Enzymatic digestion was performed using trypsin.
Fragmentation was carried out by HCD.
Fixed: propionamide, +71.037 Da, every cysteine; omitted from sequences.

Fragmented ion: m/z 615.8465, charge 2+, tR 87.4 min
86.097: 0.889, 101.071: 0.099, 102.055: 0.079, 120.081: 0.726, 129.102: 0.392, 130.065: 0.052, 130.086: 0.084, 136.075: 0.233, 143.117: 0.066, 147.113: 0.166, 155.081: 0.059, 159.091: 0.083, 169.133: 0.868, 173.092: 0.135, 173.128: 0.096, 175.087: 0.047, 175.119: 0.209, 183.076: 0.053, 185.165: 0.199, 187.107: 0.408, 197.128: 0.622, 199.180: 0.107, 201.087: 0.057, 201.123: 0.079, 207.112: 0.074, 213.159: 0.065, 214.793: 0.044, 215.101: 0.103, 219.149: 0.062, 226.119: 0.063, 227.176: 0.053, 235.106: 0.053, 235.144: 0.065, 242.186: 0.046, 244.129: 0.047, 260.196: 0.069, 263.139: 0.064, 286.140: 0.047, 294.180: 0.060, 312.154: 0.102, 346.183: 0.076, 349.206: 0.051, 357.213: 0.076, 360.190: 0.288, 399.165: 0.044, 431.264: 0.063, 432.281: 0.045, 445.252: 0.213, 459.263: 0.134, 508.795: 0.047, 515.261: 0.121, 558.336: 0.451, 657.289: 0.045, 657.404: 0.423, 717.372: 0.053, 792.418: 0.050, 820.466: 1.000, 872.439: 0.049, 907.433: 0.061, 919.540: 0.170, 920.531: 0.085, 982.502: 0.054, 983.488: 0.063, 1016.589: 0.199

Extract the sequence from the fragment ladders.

The precursor's neutral mass is 1229.678 Da, given m/z 615.8465 and charge 2+.

The y-ion series, read from the C-terminus, with a start of 19.018 (water plus a proton):
y1 175.119: +156.101 = R
y3 346.183: +171.064 = a gap that may be G + N (this step gives no order)
y4 445.252: +99.069 = V
y5 558.336: +113.084 = L/I
y6 657.404: +99.068 = V
y7 820.466: +163.062 = Y
y8 919.540: +99.074 = V
y9 1016.589: +97.049 = P
From the final y ion to the whole peptide (MH+): 214.10 = a gap that may be D + V (this step gives no order)

With a proton (1.007) as the starting point, the b ladder from the N-terminus reads:
b2 215.101: +214.094 = a gap that may be D + V (this step gives no order)
b3 312.154: +97.053 = P

That gives [214.094 Da]PVYVLV[171.064 Da]R; these steps do not settle the rest. Mass does not tell L from I, so L stands for either.

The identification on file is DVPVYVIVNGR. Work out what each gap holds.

214.094: DV, 214.095 by calculation
171.064: NG, 171.064 by calculation
The whole peptide comes to 1229.677 Da, against 1229.678 measured.

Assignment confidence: 99%
Peak annotations:
ion	m/z
L/I immonium	86.097
Y immonium	136.075
VP-CO internal	169.133
y1	175.119
VI-CO internal	185.165
a2	187.107
VP internal	197.128
VI internal	213.159
b2	215.101
VY-CO internal	235.144
VY internal	263.139
b3	312.154
y3	346.183
PVY internal	360.190
y4	445.252
VPVY internal	459.263
y9++	508.795
y5	558.336
y6	657.404
y7	820.466
y8	919.540
y9	1016.589